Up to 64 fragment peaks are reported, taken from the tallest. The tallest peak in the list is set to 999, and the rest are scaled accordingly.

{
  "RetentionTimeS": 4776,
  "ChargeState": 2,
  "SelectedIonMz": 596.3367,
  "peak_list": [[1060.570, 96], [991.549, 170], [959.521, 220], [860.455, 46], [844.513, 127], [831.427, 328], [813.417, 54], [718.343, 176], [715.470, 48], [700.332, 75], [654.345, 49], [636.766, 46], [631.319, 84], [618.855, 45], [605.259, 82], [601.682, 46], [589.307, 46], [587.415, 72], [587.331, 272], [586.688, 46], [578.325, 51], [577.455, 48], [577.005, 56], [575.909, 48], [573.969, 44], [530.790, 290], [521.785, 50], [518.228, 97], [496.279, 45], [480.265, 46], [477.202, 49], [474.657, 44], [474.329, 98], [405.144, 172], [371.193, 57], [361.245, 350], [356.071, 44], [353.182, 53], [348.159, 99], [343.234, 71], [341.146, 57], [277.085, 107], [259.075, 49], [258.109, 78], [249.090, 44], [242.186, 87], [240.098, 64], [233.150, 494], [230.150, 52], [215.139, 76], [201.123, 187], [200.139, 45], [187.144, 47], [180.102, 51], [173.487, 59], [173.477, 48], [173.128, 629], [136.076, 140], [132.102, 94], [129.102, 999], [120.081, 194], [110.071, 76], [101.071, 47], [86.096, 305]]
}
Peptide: SLM[Oxidation]EQLLKTL (99%)
Modifications: oxidation on M3 | Molecular formula: C52H94N12O17S | Monoisotopic mass: 1190.6581 Da | Share of listed intensity explained: 70% | Protein match: Nucleoporin NUP188 (NUP188, Q5SRE5) | Position in protein: 1402-1411 | Observed mass: 1190.659 Da | Order taken from the database: S1-L2
Fragment matches: y(1) = 132.10 | y(2) = 233.15 | y(3) = 361.25 | y(4) = 474.33 | y(5) = 587.42 | y(6) = 715.47 | y(7) = 844.51 | y(8) = 991.55 | y(8)^2 = 496.28 | b(2) = 201.12 | b(3) = 348.16 | b(4) = 477.20 | b(5) = 605.26 | b(6) = 718.34 | b(7) = 831.43 | b(8) = 959.52 | b(8)^2 = 480.27 | b(9) = 1060.57 | b(9)^2 = 530.79 | y(2)-H2O = 215.14 | y(3)-H2O = 343.23 | b(6)-CH4SO = 654.35 | b(6)-H2O = 700.33 | b(7)-H2O = 813.42 | b(9)-H2O^2 = 521.79 | a(2) = 173.13 | prec-H2O^2 = 587.33 | int KT = 230.15 | int EQ-H2O = 240.10 | int LK = 242.19 | int M[Oxidation]E-CO = 249.09 | int EQ = 258.11 | int M[Oxidation]E-H2O = 259.08 | int M[Oxidation]E = 277.09 | int EQL-H2O = 353.18 | int EQL = 371.19 | int M[Oxidation]EQ = 405.14 | int LM[Oxidation]EQ = 518.23 | Imm-L/I = 86.10 | Imm-Q = 101.07

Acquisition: The sample under study is from Homo sapiens. Conditions of this sample: run type: fraction series; strain: SK-N-MC expressing HLA-A*02:01; material: cells; health: Ewing sarcoma; treatment: interferon gamma; dose: 100 IU/mL; time: 24 h; extract: HLA class I peptides (bb7.2 immunoprecipitation); fraction: 7. There was no protease digestion in this experiment. Run on Orbitrap Fusion, fragmented with HCD.